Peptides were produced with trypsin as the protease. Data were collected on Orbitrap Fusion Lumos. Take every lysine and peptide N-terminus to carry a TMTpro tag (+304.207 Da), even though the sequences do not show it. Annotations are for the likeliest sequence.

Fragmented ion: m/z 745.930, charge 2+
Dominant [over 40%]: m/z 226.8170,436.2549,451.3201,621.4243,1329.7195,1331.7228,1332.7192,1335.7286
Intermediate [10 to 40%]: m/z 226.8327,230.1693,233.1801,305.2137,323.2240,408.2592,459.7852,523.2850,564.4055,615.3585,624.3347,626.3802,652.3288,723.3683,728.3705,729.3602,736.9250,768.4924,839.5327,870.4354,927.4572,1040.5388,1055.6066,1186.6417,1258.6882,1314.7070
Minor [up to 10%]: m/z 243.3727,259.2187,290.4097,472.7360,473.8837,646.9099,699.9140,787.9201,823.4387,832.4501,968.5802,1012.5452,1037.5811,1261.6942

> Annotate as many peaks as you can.
m/z 451.3201: y1
m/z 564.4055: y2
m/z 621.4243: y3
m/z 768.4924: y4
m/z 839.5327: y5
m/z 968.5802: y6
m/z 1055.6066: y7
m/z 436.2549: b1
m/z 523.2850: b2
m/z 652.3288: b3
m/z 723.3683: b4
m/z 870.4354: b5
m/z 927.4572: b6
m/z 1040.5388: b7
m/z 408.2592: a1
m/z 624.3347: a3
m/z 1012.5452: a7
m/z 736.9250: p-H2O^2
m/z 305.2137: tag ion

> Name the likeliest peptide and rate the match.
#1 MSEAFGLK: 0.99